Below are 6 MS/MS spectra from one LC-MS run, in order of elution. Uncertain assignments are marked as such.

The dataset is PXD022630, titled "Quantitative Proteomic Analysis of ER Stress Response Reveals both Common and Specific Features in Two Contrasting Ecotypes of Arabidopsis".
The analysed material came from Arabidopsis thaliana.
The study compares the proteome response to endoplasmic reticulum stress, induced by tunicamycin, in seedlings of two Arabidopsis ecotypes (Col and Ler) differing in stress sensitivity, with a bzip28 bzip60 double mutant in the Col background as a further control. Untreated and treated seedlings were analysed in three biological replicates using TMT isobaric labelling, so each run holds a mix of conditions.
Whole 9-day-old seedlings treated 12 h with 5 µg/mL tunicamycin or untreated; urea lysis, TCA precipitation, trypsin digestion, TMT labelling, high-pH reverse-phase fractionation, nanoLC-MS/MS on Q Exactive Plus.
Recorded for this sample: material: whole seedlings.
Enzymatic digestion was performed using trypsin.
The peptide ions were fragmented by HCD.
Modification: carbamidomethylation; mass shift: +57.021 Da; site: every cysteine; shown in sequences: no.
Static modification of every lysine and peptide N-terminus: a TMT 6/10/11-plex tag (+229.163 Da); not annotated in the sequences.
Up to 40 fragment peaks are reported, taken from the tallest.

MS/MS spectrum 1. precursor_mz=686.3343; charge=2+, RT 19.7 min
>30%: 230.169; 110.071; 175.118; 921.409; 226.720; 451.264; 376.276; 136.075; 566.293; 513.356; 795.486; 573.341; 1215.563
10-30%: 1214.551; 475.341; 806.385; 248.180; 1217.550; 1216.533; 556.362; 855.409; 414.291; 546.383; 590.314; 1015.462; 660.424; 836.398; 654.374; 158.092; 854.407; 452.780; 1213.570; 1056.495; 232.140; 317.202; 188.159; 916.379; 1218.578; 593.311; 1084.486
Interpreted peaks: 136.075: imm(Y), 158.092: y1-NH3, 175.118: y1, 230.169: tag ion, 317.202: b1, 451.264: y3, 566.293: y4, 590.314: b3, 806.385: b5, 921.409: b6, 1056.495: a7, 1084.486: b7
Peptide: SSWTDDYIR
Est. probability: 99%
Cleavages seen: 6 of 8

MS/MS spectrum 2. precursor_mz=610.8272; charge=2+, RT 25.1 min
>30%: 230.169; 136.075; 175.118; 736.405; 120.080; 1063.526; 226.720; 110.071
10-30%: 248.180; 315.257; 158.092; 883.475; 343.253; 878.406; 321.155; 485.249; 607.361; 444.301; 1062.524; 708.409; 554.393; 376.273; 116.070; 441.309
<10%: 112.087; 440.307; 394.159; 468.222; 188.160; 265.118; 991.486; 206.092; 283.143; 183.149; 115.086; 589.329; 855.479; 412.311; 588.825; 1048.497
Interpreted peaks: 112.087: imm(R-NH3), 120.080: imm(F), 136.075: imm(Y), 158.092: y1-NH3, 175.118: y1, 230.169: tag ion, 265.118: int TY, 315.257: a1, 321.155: y2-NH3, 343.253: b1, 394.159: int TYQ(deam), 444.301: b2, 468.222: y3-NH3, 485.249: y3, 607.361: b3, 708.409: a4, 736.405: b4, 855.479: a5, 878.406: y6, 883.475: b5
Peptide: ITYQ(deam)FYR
Est. probability: 99%
Cleavages seen: 6 of 6

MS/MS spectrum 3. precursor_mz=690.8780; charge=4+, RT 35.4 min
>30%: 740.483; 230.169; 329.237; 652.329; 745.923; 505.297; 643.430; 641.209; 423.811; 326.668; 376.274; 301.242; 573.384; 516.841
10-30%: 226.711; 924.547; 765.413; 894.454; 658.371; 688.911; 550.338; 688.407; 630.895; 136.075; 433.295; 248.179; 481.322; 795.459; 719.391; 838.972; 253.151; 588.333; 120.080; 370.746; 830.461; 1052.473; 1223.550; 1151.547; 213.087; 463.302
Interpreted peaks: 120.080: imm(F), 230.169: tag ion, 376.274: y1, 423.811: y3²⁺, 481.322: y4²⁺, 505.297: b2, 516.841: y5²⁺, 573.384: y6²⁺, 588.333: b3-CH4SO, 630.895: y7²⁺, 652.329: b3, 688.407: y8²⁺, 688.911: y8²⁺+i, 745.923: y9²⁺, 765.413: b4, 795.459: y10²⁺, 830.461: y11-NH3²⁺, 838.972: y11²⁺, 894.454: b5, 1151.547: b8-H2O
Peptide: FQM(ox)LETSSVDDDLADLKK at M+2
Est. probability: 90%
Cleavages seen: 14 of 17

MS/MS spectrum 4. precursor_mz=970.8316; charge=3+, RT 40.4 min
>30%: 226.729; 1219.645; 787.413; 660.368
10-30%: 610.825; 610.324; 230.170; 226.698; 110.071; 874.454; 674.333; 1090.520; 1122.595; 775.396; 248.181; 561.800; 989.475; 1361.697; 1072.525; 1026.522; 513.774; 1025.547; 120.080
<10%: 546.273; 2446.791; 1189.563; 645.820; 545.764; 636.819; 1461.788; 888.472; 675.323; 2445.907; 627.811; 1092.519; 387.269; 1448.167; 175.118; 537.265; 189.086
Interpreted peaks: 110.071: imm(H), 175.118: y1, 230.170: tag ion, 387.269: y3, 561.800: y10²⁺, 610.324: y11²⁺, 610.825: y11²⁺+i, 660.368: y6, 674.333: b3, 775.396: y7, 787.413: b4, 874.454: b5, 888.472: y8, 989.475: b6, 1025.547: y9, 1072.525: b7-H2O, 1090.520: b7, 1122.595: y10, 1189.563: b8, 1219.645: y11, 1361.697: b10
Peptide: EEWISN(deam)TVTAVMVPPHIDGSEIVR at M+1
Est. probability: 90%
Cleavages seen: 15 of 23

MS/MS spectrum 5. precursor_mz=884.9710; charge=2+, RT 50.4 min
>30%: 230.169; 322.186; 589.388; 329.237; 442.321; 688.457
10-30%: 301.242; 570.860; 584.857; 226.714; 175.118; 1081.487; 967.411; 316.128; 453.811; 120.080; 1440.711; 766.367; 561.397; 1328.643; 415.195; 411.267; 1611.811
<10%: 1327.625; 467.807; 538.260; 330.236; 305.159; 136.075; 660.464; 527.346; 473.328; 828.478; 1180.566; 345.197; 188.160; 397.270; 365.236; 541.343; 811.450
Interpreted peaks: 120.080: imm(F), 175.118: y1, 230.169: tag ion, 301.242: a1, 305.159: y2-NH3, 316.128: int PW(diox), 322.186: y2, 329.237: b1, 330.236: b1+i, 415.195: int VPW(diox), 442.321: b2, 538.260: y4, 561.397: a3, 589.388: b3, 660.464: a4, 688.457: b4, 766.367: y6, 967.411: y7-NH3, 1081.487: y8, 1180.566: y9, 1327.625: y10, 1328.643: y10+i, 1440.711: y11
Peptide: VLFVPW(diox)VETDFR
Est. probability: 90%
Cleavages seen: 8 of 11

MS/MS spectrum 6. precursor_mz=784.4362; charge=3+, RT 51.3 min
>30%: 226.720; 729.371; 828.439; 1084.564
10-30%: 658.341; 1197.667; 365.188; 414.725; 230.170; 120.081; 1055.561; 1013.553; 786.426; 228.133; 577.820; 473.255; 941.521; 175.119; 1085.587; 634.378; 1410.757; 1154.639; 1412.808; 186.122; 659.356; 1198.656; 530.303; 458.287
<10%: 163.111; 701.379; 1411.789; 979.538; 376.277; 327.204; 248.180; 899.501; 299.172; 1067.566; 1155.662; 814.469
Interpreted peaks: 175.119: y1, 228.133: int LN, 230.170: tag ion, 299.172: int IAN, 327.204: int VLN, 473.255: b2, 530.303: y4, 658.341: b4, 701.379: a5, 729.371: b5, 786.426: y6, 828.439: b6, 899.501: y7, 941.521: b7, 1013.553: y8, 1055.561: b8, 1067.566: y9-NH3, 1154.639: b9, 1197.667: y10, 1198.656: y10+i, 1410.757: y12
Peptide: QN(deam)ANAVLNVIANLQQQNLR
Est. probability: 80%
Alternatives: Q(deam)NANAVLNVIANLQQQNLR (prob. 15%)